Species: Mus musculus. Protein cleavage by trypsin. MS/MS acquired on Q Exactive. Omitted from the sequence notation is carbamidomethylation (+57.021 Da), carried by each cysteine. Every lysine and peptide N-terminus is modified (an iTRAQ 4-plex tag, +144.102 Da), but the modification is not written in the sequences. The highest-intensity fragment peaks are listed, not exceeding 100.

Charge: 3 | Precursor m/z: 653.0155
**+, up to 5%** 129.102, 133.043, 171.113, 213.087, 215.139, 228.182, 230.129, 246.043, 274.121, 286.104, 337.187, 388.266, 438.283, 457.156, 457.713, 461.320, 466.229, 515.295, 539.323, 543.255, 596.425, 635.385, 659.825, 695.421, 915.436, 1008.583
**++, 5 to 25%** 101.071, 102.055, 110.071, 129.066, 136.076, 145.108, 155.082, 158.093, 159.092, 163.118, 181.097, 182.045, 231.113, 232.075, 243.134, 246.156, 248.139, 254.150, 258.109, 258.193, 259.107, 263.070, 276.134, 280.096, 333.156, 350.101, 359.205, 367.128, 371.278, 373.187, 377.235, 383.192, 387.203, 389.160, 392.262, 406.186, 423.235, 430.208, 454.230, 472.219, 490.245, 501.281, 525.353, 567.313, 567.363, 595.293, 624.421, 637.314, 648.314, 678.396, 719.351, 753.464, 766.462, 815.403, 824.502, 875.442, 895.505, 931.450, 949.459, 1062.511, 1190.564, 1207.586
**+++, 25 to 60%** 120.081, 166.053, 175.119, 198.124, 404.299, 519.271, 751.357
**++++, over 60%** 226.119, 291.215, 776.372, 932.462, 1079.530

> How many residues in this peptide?
Residues: 14.

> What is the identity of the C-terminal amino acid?
Lysine (K)

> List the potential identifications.
VN[+0.9840]MFNPTLEAQYIK, very strong

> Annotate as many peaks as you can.
m/z 291.215: y1+
m/z 751.357: b5+
m/z 120.081: immonium F
m/z 404.299: y2+
m/z 136.076: immonium Y
m/z 145.108: intact tag
m/z 567.363: y3+
m/z 490.245: b3+
m/z 637.314: b4+
m/z 359.205: b2+
m/z 931.450: b7-H2O+
m/z 678.396: y4-NH3+
m/z 102.055: immonium E
m/z 101.071: immonium Q
m/z 766.462: y5+
m/z 895.505: y6+
m/z 949.459: b7+
m/z 695.421: y4+
m/z 1008.583: y7+

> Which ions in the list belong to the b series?
b2, b3, b4, b5 and b7.

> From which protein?
Lactadherin (Mfge8, P21956), residues 271 to 284.

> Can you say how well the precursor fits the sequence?
Error in ppm: -1.2 (calculated m/z 653.0163).